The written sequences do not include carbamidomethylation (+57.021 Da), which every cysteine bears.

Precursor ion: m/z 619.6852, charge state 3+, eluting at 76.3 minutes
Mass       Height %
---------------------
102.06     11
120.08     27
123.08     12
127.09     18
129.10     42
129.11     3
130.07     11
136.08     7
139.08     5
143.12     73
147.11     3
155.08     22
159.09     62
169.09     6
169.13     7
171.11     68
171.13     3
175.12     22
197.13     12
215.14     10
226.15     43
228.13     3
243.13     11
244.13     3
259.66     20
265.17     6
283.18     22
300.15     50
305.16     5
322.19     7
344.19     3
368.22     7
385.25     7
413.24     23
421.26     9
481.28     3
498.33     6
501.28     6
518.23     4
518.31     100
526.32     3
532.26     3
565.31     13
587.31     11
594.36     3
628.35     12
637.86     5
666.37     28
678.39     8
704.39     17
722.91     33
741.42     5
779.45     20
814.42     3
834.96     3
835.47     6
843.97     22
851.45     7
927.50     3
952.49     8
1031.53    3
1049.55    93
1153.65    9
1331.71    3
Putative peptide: GLEILGPKPTFWPVFR (very high, 99%)
Molecular formula: C92H137N21O20 | Monoisotopic mass: 1856.0349 Da | Precursor error: -0.6 ppm | Bond coverage: 12 of 15 | From protein: Cullin-7 (CUL7, Q14999) | Protein's organism: Homo sapiens | Neutral mass: 1856.034 Da | Residues the ladder does not order: G1-L2, P7-K8, P9-T10
Interpreted peaks: E immonium at 102.06 | F immonium at 120.08 | internal GP-CO at 127.09 | R immonium at 129.11 | a2 at 143.12 | internal GP at 155.08 | W immonium at 159.09 | internal PV-CO at 169.13 | b2 at 171.11 | y1 at 175.12 | internal PV at 197.13 | internal LE-CO at 215.14 | internal PK at 226.15 | internal LE at 243.13 | y4^2+ at 259.66 | internal GPK at 283.18 | b3 at 300.15 | y2-NH3 at 305.16 | y2 at 322.19 | y5-NH3^2+ at 344.19 | a4 at 385.25 | b4 at 413.24 | y3 at 421.26 | a5 at 498.33 | y4-NH3 at 501.28 | y4 at 518.31 | b5 at 526.32 | internal PTFW at 532.26 | y10^2+ at 637.86 | y11^2+ at 666.37 | y5 at 704.39 | y12^2+ at 722.91 | y13^2+ at 779.45 | y14-H2O^2+ at 834.96 | y14-H2O^2+ 13C at 835.47 | y14^2+ at 843.97 | y6 at 851.45 | y8 at 1049.55 | b11 at 1153.65

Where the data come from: The sample was obtained from Homo sapiens. Sample details: tag: FLAG. Enzyme used for proteolysis: trypsin. Fragmentation by HCD.